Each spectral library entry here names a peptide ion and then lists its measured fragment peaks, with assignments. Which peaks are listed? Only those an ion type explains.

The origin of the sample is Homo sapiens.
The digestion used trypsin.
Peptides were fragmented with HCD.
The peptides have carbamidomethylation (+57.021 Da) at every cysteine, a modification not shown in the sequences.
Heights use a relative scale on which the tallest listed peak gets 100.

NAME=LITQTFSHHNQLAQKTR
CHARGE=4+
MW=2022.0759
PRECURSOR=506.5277
|m/e|Rel. Int.|Ion|
|---|---|---|
|101.071|20|imm Q|
|110.072|49|imm H|
|120.081|45|imm F|
|175.119|22|y1|
|199.181|100|a2|
|227.176|13|b2|
|532.320|17|y4|
|548.304|13|y9++|
|603.360|21|y5|
|616.837|6|y10++|
|660.350|41|y11++|
|716.438|14|y6|
|733.880|10|y12++|
|734.385|13|y12++ M+1|
|775.905|9|y13-NH3++|
|784.409|57|y13++|
|839.924|10|y14-NH3++|
|840.418|14|y14-NH3++ M+1|
|844.492|5|y7|
|958.533|15|y8|
|1095.599|11|y9|
$$$$
Confidence: 99%

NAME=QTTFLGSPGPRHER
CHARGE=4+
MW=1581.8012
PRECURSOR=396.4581
|m/e|Rel. Int.|Ion|
|---|---|---|
|120.081|27|imm F|
|155.081|2|int PG|
|175.119|23|y1|
|185.092|4|int SP|
|212.103|5|b2-H2O|
|213.088|4|b2-NH3|
|221.130|6|int TF-CO|
|230.114|14|b2|
|249.124|3|int TF|
|283.488|17|y7+++|
|313.151|13|b3-H2O|
|331.161|6|b3|
|339.177|2|y5-NH3++|
|347.691|8|y5++|
|367.688|5|y6-NH3++|
|376.201|17|y6++|
|416.216|23|y7-NH3++|
|424.729|82|y7++|
|441.221|5|y3|
|450.235|2|a4|
|460.221|22|b4-H2O|
|468.244|15|y8++|
|478.230|11|b4|
|487.750|33|y9-H2O++|
|496.755|100|y9++|
|544.294|15|y10-H2O++|
|553.298|13|y10++|
|630.330|4|b6-H2O|
|674.340|5|int PGPRHE|
|677.352|2|y12++|
|734.364|8|y6-NH3|
|831.425|2|y7-NH3|
$$$$
Confidence: 99%

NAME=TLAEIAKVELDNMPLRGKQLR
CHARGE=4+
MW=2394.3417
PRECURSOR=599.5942
|m/e|Rel. Int.|Ion|
|---|---|---|
|101.071|14|imm Q|
|102.055|5|imm E|
|104.053|4|imm M|
|157.133|5|int LA-CO|
|173.092|7|int AE-CO|
|175.119|8|y1|
|185.128|4|int LA|
|187.144|100|a2|
|197.129|4|b2-H2O|
|200.139|10|int AK|
|201.087|16|int AE|
|215.139|25|b2|
|225.123|3|int EI-H2O|
|243.133|3|int EI|
|286.178|6|b3|
|288.203|6|y2|
|314.170|13|int LAE|
|385.210|3|int AEIA|
|484.312|5|y8++|
|606.853|26|y10++|
|623.357|8|y16+++|
|661.044|6|y17+++|
|664.364|9|y11++|
|704.066|5|y18+++|
|720.909|12|y12++|
|727.745|33|y19+++|
|776.425|4|y13-H2O++|
|785.431|26|y13++|
|826.459|3|y14-NH3++|
|834.965|41|y14++|
|899.014|18|y15++|
|934.530|17|y16++|
|991.072|4|y17++|
$$$$
Confidence: 99%